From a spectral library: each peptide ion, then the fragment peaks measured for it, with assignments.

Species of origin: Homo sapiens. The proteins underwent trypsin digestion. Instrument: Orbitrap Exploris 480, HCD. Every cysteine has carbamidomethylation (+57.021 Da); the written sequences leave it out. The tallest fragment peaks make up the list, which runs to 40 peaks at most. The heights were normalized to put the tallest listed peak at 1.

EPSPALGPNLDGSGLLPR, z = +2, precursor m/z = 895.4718
{"mz": 110.070, "int": 0.05}
{"mz": 120.080, "int": 0.07}
{"mz": 129.102, "int": 0.06}
{"mz": 136.075, "int": 0.06}
{"mz": 141.102, "int": 0.04} = int PA-CO
{"mz": 147.112, "int": 0.05}
{"mz": 157.097, "int": 0.06} = int PS-CO
{"mz": 169.096, "int": 0.13} = int PA
{"mz": 175.119, "int": 0.07} = y1
{"mz": 185.091, "int": 0.07} = int PS
{"mz": 199.106, "int": 0.07} = a2
{"mz": 201.122, "int": 0.05}
{"mz": 209.091, "int": 0.04} = b2-H2O
{"mz": 227.101, "int": 0.04} = b2
{"mz": 228.133, "int": 0.05} = int NL
{"mz": 256.127, "int": 0.11} = int SPA
{"mz": 272.170, "int": 0.18} = y2
{"mz": 282.180, "int": 0.07} = int PAL
{"mz": 296.122, "int": 0.04} = b3-H2O
{"mz": 365.179, "int": 0.11}
{"mz": 375.163, "int": 0.09}
{"mz": 385.253, "int": 0.06} = y3
{"mz": 393.174, "int": 0.21} = b4-H2O
{"mz": 436.216, "int": 0.20}
{"mz": 464.211, "int": 0.40} = b5-H2O
{"mz": 567.316, "int": 0.05}
{"mz": 569.810, "int": 0.07} = y11 2+
{"mz": 577.296, "int": 0.05} = b6-H2O
{"mz": 699.410, "int": 0.31} = y7
{"mz": 738.910, "int": 0.14} = y15 2+
{"mz": 814.435, "int": 0.15} = y8
{"mz": 927.519, "int": 0.08} = y9
{"mz": 1041.571, "int": 0.05} = y10
{"mz": 1138.614, "int": 0.45} = y11
{"mz": 1178.619, "int": 0.04} = y12-NH3
{"mz": 1195.637, "int": 1.00} = y12
{"mz": 1308.719, "int": 0.22} = y13
{"mz": 1379.751, "int": 0.05} = y14
{"mz": 1476.813, "int": 0.11} = y15
{"mz": 1563.828, "int": 0.07} = y16
Certainty: 0.99

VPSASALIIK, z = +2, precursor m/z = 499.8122
{"mz": 120.080, "int": 0.09}
{"mz": 129.102, "int": 0.19} = y1-H2O
{"mz": 130.086, "int": 0.18} = y1-NH3
{"mz": 138.126, "int": 0.14}
{"mz": 147.112, "int": 0.35} = y1
{"mz": 157.096, "int": 0.23} = int PS-CO
{"mz": 167.081, "int": 0.09} = int PS-H2O
{"mz": 169.132, "int": 0.26} = a2
{"mz": 171.112, "int": 0.08}
{"mz": 175.118, "int": 0.18}
{"mz": 185.091, "int": 0.26} = int PS
{"mz": 187.143, "int": 0.08}
{"mz": 197.127, "int": 0.16} = b2
{"mz": 199.180, "int": 0.09}
{"mz": 238.117, "int": 0.12} = int PSA-H2O
{"mz": 256.128, "int": 0.14} = int PSA
{"mz": 260.196, "int": 0.25} = y2
{"mz": 272.163, "int": 0.09}
{"mz": 288.201, "int": 0.21}
{"mz": 294.143, "int": 0.08}
{"mz": 311.170, "int": 0.14}
{"mz": 339.164, "int": 0.18}
{"mz": 373.278, "int": 0.11} = y3
{"mz": 385.249, "int": 0.11}
{"mz": 407.228, "int": 0.09}
{"mz": 412.219, "int": 0.13}
{"mz": 414.198, "int": 0.11} = int PSASA
{"mz": 417.243, "int": 0.15}
{"mz": 430.227, "int": 0.21}
{"mz": 450.279, "int": 1.00} = y9 2+
{"mz": 525.303, "int": 0.09}
{"mz": 527.280, "int": 0.25} = int PSASAL
{"mz": 543.310, "int": 0.10}
{"mz": 546.285, "int": 0.58}
{"mz": 640.361, "int": 0.17}
{"mz": 644.431, "int": 0.19} = y6
{"mz": 659.367, "int": 0.22}
{"mz": 715.467, "int": 0.37} = y7
{"mz": 802.499, "int": 1.00} = y8
{"mz": 899.551, "int": 0.19} = y9
Certainty: 0.99